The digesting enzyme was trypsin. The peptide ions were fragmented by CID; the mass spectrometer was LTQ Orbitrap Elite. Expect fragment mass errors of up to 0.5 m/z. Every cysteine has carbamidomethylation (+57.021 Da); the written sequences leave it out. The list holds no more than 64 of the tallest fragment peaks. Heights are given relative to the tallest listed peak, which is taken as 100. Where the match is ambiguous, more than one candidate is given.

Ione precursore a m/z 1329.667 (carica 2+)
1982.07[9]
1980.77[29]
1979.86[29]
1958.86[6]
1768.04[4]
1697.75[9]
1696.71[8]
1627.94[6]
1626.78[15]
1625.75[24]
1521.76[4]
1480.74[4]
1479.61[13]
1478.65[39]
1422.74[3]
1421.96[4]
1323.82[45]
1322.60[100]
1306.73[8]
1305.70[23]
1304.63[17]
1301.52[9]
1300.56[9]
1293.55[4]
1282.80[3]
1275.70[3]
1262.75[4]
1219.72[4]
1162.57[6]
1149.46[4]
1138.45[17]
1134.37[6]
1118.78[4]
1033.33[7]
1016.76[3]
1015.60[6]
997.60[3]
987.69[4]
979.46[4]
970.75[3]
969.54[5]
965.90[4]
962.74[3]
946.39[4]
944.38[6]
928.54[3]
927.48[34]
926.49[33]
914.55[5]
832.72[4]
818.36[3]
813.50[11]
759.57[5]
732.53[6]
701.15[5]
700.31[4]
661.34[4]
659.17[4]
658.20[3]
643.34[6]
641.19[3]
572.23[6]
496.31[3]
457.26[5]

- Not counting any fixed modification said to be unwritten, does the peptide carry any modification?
  No, none to report.

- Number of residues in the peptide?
  Residue count: 24.

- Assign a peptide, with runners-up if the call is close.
  1) TTFSLEPDAAFGVPSPDLIQYFSR (very strong)

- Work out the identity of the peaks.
  * 572.23 = y4
* 661.34 = b6-H2O
* 700.31 = y5
* 813.50 = y14++ or y6
* 926.49 = y7
* 944.38 = b9-H2O
* 1033.33 = b10
* 1138.45 = y9
* 1162.57 = b11-H2O
* 1304.63 = y11-H2O
* 1322.60 = y11
* 1478.65 = y13
* 1479.61 = y13 iso1
* 1625.75 = y14
* 1626.78 = y14 iso1
* 1696.71 = y15
* 1697.75 = y15 iso1
* 1958.86 = b19
* 1979.86 = y18
* 1980.77 = y18 iso1

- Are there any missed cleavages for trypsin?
  No, none.

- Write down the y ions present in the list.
  y4, y5, y7, y9, y11, y13, y14, y15 and y18.